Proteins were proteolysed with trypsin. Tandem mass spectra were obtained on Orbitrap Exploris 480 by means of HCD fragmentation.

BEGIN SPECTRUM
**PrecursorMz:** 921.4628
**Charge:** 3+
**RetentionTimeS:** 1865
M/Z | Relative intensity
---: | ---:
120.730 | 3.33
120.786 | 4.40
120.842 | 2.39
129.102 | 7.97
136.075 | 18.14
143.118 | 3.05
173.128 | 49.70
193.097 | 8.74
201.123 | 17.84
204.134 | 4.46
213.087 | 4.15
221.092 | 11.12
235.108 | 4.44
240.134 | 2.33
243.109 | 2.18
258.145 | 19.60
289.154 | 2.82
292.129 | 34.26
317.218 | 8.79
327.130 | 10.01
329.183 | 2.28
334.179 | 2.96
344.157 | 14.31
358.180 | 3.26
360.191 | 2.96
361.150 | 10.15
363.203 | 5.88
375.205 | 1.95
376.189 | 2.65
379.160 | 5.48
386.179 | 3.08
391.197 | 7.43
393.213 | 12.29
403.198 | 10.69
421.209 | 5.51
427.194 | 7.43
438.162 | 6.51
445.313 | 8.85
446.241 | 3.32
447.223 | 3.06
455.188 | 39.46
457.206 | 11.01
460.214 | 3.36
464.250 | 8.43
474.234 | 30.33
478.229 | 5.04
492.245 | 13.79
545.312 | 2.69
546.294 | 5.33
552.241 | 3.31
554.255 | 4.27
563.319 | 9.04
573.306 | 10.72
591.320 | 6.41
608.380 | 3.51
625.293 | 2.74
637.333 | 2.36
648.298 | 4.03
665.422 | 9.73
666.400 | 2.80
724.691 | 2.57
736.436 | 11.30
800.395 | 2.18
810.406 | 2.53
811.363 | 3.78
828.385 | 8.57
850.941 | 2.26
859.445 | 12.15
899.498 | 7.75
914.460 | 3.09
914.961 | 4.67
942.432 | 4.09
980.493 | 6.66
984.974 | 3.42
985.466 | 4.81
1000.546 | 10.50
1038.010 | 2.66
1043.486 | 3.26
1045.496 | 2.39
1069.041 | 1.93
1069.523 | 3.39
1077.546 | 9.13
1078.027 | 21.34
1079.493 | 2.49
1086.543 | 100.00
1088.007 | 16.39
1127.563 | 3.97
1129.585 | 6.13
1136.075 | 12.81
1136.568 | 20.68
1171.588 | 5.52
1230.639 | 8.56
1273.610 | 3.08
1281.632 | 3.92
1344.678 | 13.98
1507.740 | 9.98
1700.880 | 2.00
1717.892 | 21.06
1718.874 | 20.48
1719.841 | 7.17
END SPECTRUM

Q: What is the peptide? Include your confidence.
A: SIGYAVPDNQPLYNTETYAGYKLGK
Match probability: 0.99

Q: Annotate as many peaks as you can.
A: 129.102 y1-H2O | 136.075 Y immonium | 173.128 a2 | 193.097 int. GY-CO | 201.123 b2 | 204.134 y2 | 213.087 int. PD | 221.092 int. GY | 235.108 int. YA | 240.134 b3-H2O | 243.109 int. NQ | 258.145 b3 | 292.129 int. GYA | 317.218 y3 | 327.130 int. PDN | 334.179 int. IGY | 361.150 int. YNT-H2O | 379.160 int. YNT | 391.197 int. LYN | 393.213 a4 | 403.198 b4-H2O | 421.209 b4 | 445.313 y4 | 455.188 int. PDNQ | 464.250 a5 | 474.234 b5-H2O | 492.245 b5 | 552.241 int. PDNQP | 563.319 a6 | 573.306 b6-H2O | 591.320 b6 | 608.380 y5 | 736.436 y7 | 859.445 y15 2+ | 899.498 y8 | 914.460 y16-H2O 2+ | 914.961 y16-NH3 2+ | 980.493 y17 2+ | 1000.546 y9 | 1038.010 y18 2+ | 1045.496 b10 | 1078.027 y19-NH3 2+ | 1086.543 y19 2+ | 1127.563 y20-NH3 2+ | 1129.585 y10 | 1136.075 y20 2+ | 1136.568 y20 2+ 13C | 1171.588 y21 2+ | 1230.639 y11 | 1281.632 y23 2+ | 1344.678 y12 | 1507.740 y13 | 1717.892 y15

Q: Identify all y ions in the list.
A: y2, y3, y4, y5, y7, y8, y9, y10, y11, y12, y13, y15, y17, y18, y19, y20, y21 and y23.